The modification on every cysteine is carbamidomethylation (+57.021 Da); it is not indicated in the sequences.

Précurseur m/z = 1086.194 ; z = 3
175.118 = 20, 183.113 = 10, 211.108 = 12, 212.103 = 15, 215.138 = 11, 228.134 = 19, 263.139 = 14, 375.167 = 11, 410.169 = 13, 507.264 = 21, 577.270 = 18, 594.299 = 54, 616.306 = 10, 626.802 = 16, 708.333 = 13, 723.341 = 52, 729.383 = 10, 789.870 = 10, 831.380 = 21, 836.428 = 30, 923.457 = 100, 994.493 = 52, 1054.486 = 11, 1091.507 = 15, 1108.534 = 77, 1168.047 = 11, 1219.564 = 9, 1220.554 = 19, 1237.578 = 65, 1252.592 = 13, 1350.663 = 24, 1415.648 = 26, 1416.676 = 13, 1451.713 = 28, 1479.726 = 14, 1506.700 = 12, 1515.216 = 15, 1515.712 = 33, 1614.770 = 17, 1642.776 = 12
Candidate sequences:
1. LNPNYLQLHGDDVYYTLENASLESGFQR, 0.99
Modified residues: none
Theoretical neutral mass: 3255.5473 Da
Matched intensity: 82%
Backbone bonds with an ion: 14 of 27
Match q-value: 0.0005
Order not shown by the fragments: L1-N2, P3-V13, G25-Q27
Assignments:
175.118 = 20 [y1], 183.113 = 10 [none], 211.108 = 12 [b2-NH3], 212.103 = 15 [internal NP], 215.138 = 11 [internal TL], 228.134 = 19 [b2], 263.139 = 14 [internal VY], 375.167 = 11 [internal PNY], 410.169 = 13 [none], 507.264 = 21 [y4], 577.270 = 18 [y5-NH3], 594.299 = 54 [y5], 616.306 = 10 [internal PNYLQ], 626.802 = 16 [none], 708.333 = 13 [none], 723.341 = 52 [y6], 729.383 = 10 [none], 789.870 = 10 [none], 831.380 = 21 [none], 836.428 = 30 [y7], 923.457 = 100 [y8], 994.493 = 52 [y9], 1054.486 = 11 [none], 1091.507 = 15 [y10-NH3], 1108.534 = 77 [y10], 1168.047 = 11 [none], 1219.564 = 9 [y11-H2O], 1220.554 = 19 [y11-NH3], 1237.578 = 65 [y11], 1252.592 = 13 [none], 1350.663 = 24 [y12], 1415.648 = 26 [none], 1416.676 = 13 [none], 1451.713 = 28 [y13], 1479.726 = 14 [b13], 1506.700 = 12 [y26-NH3++], 1515.216 = 15 [y26++], 1515.712 = 33 [y26++ iso1], 1614.770 = 17 [y14], 1642.776 = 12 [b14]

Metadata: Material from Arabidopsis thaliana was analysed. Purified TPLATE complex crosslinked with DSSO in solution, reduced, alkylated, Trypsin/LysC digested; nanoLC on 50 cm μPAC C18 column, Orbitrap Fusion Lumos data-dependent acquisition with stepped HCD. Cleavage enzyme: trypsin.